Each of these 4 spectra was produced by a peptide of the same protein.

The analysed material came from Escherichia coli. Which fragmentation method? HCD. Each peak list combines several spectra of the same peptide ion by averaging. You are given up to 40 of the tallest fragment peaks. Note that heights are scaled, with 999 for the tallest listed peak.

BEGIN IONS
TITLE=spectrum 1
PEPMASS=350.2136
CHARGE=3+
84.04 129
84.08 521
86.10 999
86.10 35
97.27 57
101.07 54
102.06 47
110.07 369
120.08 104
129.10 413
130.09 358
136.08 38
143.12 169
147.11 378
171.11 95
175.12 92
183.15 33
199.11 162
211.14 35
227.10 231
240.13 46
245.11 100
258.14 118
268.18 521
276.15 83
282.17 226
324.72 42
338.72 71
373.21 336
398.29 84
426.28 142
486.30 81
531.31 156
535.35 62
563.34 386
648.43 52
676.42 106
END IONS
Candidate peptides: {"VRGLHLPEK": 0.99}
What each peak is:
mz,ion
147.11,y1 +K
276.15,y2 +E
373.21,y3 +P
426.28,b4
563.34,b5 +H
282.17,b5++
676.42,b6 +L
338.72,b6++
129.10,y1-H2O
130.09,y1-NH3
258.14,y2-H2O
120.08,b2-NH3++
398.29,a4
535.35,a5
648.43,a6
143.12,int. GL-CO
171.11,int. GL
183.15,int. LP-CO
199.11,int. PE-CO
211.14,int. LP
227.10,int. PE
84.04,E-H2O immonium
84.08,K-NH3 immonium
86.10,L/I immonium
102.06,E immonium
110.07,H immonium

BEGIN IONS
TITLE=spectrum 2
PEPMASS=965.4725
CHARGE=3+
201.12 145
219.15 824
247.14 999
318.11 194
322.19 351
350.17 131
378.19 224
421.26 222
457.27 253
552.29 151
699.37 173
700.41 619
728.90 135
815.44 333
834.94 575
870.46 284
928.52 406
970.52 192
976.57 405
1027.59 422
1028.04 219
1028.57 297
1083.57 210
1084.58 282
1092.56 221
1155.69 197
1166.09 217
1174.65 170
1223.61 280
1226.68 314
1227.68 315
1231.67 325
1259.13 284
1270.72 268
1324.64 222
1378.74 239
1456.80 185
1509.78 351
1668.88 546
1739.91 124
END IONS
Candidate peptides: {"VFMADFEDSLAPDWN(deam)KVIDGQINLR": 0.99}
What each peak is:
mz,ion
700.41,y6
815.44,y7 +D
928.52,y8 +I
1027.59,y9 +V
1155.69,y10 +K
1270.72,y11 +N(deam)
1456.80,y12 +W
728.90,y12++
1668.88,y14 +PD
834.94,y14++
1739.91,y15 +A
870.46,y15++
970.52,y17++ +SL
1028.04,y18++ +D
1092.56,y19++ +E
1166.09,y20++ +F
1223.61,y21++ +D
1259.13,y22++ +A
1324.64,y23++ +M
247.14,b2 +VF
378.19,b3 +M
219.15,a2
201.12,int. SL
318.11,int. MAD

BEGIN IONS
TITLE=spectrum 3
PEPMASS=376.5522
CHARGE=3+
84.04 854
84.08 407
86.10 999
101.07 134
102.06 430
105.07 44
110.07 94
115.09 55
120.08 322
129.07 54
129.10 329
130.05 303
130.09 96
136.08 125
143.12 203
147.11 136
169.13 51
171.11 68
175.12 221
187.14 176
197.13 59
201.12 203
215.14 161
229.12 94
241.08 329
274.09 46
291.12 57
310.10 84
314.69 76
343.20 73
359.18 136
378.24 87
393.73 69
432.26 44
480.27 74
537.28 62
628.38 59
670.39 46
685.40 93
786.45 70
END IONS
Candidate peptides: {"VEITGPVERK": 0.99}
What each peak is:
mz,ion
147.11,y1 +K
432.26,y3 +ER
628.38,y5 +PV
314.69,y5++
685.40,y6 +G
343.20,y6++
786.45,y7 +T
393.73,y7++
229.12,b2 +VE
129.10,y1-H2O
130.09,y1-NH3
201.12,a2
84.04,E-H2O immonium
84.08,K-NH3 immonium
86.10,L/I immonium
102.06,E immonium

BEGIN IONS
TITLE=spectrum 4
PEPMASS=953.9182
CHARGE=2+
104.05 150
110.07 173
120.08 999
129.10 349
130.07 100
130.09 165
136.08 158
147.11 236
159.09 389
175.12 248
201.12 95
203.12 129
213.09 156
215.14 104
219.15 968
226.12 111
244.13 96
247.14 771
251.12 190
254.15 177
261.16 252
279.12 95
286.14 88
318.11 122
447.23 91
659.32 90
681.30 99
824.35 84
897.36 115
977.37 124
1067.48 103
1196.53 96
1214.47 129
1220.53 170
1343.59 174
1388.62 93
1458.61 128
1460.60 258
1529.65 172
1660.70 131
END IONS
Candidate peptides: {"VFMADFEDSLAPDWNK with a sodium ion in place of a proton (+21.982 Da) (unlocalised)": 0.99}
What each peak is:
mz,ion
147.11,y1 +K
261.16,y2 +N
447.23,y3 +W
681.30,y5 +PD(na)
1067.48,y9
1196.53,y10 +E
1343.59,y11 +F
1458.61,y12 +D
1529.65,y13 +A
1660.70,y14 +M
247.14,b2 +VF
1460.60,b13
129.10,y1-H2O
130.09,y1-NH3
244.13,y2-NH3
219.15,a2
201.12,int. SL
251.12,int. FM-CO
279.12,int. FM
318.11,int. MAD
104.05,M immonium
120.08,F immonium
159.09,W immonium

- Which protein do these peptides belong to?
  Malate synthase A (aceB, P08997).

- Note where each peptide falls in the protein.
  VEITGPVERK (92-101), VFMADFEDSLAPDWNK (113-128), VFMADFEDSLAPDWNKVIDGQINLR (113-137), VRGLHLPEK (167-175).

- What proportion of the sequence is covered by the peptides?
  8% of the sequence (44 out of 533 residues).